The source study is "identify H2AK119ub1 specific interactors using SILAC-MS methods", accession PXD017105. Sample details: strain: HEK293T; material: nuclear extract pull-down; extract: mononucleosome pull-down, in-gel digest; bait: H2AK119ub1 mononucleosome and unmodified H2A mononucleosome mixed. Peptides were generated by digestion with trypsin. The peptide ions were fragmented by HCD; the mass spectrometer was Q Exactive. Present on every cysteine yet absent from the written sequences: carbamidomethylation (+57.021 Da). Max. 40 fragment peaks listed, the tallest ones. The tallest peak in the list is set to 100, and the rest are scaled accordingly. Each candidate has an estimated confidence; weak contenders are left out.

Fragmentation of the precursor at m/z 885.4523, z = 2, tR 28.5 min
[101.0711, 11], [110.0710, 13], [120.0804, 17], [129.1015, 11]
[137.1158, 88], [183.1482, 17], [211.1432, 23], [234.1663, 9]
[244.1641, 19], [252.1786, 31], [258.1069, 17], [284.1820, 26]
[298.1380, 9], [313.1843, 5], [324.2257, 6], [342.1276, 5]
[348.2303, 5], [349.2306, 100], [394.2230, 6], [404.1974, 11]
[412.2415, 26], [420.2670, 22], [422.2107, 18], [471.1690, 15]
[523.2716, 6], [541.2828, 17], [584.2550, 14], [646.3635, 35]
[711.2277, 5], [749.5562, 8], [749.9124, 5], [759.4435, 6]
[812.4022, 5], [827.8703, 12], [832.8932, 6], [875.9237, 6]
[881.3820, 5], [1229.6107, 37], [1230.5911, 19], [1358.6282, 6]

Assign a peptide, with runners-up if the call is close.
{"FK(+8)QEPEDELPEAPPK(+8)": "confident"}

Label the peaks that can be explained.
349.2306: y3
137.1158: y1-H2O
1229.6107: y11
646.3635: y6
252.1786: y2
412.2415: b3
284.1820: b2
211.1432: int LP
420.2670: y4
120.0804: immonium F
183.1482: int LP-CO
258.1069: int QE
541.2828: b4
471.1690: int EPED
584.2550: int PEDEL
101.0711: immonium Q
298.1380: int PEA
234.1663: y2-H2O
523.2716: b4-H2O
759.4435: y7
342.1276: int PED

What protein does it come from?
Lysine-specific demethylase 2B (KDM2B, Q8NHM5), residues 889 to 903.

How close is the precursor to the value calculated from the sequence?
Calculated m/z 885.4500 implies an error of +2.6 ppm.

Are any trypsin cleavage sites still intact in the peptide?
Count: 0.